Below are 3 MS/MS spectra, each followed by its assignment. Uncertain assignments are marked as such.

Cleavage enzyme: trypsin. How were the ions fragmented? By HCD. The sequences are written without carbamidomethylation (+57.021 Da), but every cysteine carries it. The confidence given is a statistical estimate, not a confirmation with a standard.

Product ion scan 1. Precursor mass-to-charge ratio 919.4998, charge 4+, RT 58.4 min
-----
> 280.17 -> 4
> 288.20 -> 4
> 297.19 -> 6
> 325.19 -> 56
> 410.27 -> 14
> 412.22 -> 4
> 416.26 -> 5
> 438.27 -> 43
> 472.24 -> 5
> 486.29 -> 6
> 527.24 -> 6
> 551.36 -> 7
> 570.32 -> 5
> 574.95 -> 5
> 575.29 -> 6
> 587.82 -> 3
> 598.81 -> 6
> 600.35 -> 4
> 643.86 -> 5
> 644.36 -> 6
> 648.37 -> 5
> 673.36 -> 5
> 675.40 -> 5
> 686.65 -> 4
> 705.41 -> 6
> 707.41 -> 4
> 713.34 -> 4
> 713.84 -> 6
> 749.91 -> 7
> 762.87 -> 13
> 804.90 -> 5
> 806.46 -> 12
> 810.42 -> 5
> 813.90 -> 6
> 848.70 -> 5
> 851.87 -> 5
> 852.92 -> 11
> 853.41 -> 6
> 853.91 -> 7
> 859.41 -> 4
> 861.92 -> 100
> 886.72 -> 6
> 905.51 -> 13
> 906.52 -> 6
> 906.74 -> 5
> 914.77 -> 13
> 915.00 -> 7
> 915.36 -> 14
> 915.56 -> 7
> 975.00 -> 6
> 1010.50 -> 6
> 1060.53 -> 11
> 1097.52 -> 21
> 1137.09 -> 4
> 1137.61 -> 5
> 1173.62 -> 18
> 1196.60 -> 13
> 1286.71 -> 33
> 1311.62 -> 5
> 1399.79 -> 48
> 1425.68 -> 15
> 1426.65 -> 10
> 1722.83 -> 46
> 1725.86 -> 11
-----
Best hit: DISPQAPTHILIIPNTLIPTVNDVTAEHEQALGR via the M+1 peak (0.55) or something else (0.45)
Measured neutral mass: 3673.970 Da (M+1 peak)
Fragment ions: y4 416.26, y6 673.36, y7 810.42, y9 1010.50, b10 1060.53, b11 1173.62, b12 1286.71, b12²⁺ 643.86, b13 1399.79, b12²⁺ iso1 644.36

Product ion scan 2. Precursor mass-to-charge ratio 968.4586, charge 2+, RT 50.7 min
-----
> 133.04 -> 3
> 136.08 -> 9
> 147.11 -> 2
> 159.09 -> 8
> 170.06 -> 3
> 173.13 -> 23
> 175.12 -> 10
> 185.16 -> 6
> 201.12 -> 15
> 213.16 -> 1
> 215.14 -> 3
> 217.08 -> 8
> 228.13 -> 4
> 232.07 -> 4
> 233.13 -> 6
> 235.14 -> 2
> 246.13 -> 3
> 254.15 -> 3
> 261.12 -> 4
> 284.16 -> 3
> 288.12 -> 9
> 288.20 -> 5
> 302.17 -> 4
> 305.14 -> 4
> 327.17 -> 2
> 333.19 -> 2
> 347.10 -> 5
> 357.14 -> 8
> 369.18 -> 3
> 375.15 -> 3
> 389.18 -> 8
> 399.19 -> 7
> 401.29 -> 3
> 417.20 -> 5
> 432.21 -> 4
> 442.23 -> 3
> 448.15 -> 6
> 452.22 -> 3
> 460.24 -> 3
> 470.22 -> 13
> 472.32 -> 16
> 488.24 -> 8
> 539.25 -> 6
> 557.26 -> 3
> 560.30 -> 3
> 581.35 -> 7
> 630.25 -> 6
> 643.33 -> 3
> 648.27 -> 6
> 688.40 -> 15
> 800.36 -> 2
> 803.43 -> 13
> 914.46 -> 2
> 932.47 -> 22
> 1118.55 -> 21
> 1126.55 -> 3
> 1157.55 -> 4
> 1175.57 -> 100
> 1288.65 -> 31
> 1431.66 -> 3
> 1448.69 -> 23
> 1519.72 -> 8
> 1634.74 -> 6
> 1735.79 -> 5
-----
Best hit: no peptide assigned
Measured neutral mass: 1934.903 Da

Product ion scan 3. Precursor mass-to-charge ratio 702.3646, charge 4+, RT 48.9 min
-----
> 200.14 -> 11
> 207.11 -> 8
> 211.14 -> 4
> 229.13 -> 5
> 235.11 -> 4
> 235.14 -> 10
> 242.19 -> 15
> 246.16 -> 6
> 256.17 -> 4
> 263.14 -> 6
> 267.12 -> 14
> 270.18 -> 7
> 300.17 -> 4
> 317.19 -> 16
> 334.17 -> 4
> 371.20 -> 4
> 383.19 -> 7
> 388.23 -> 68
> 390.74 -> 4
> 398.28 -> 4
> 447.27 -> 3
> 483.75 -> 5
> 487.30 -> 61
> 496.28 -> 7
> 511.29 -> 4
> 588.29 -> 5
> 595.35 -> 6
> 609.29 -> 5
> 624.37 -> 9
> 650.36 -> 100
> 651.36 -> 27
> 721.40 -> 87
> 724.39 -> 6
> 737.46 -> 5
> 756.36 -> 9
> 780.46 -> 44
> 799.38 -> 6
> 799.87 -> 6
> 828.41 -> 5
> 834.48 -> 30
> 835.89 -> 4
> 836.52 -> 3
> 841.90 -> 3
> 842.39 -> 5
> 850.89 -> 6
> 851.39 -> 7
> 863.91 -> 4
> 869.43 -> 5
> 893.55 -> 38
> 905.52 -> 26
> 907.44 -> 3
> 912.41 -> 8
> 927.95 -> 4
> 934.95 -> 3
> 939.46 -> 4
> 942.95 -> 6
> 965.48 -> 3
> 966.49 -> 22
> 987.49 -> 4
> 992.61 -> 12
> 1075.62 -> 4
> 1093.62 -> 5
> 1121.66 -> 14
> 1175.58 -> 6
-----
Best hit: GVLKPGVELVEPTSGNTGIALAYVAAAR with an iron(III) ion in place of three protons (+52.911 Da) (unlocalised) (0.90)
Measured neutral mass: 2805.429 Da
Fragment ions: y2 246.16, y3 317.19, y4 388.23, y5 487.30, y6 650.36, y7 721.40, y8 834.48, y9 905.52, y11 1075.62, b3 270.18, b4 398.28, b8 780.46, b8²⁺ 390.74, b9 893.55, b9²⁺ 447.27, b10 992.61, y2-NH3 229.13, y3-NH3 300.17, y4-NH3 371.20, b19-NH3²⁺ 942.95, a3 242.19, internal AY-CO 207.11, internal AY 235.11, internal YV-CO 235.14, internal ALA 256.17, internal YV 263.14, internal AYV 334.17, internal PGVE 383.19, internal PGVEL 496.28, internal PGVELV 595.35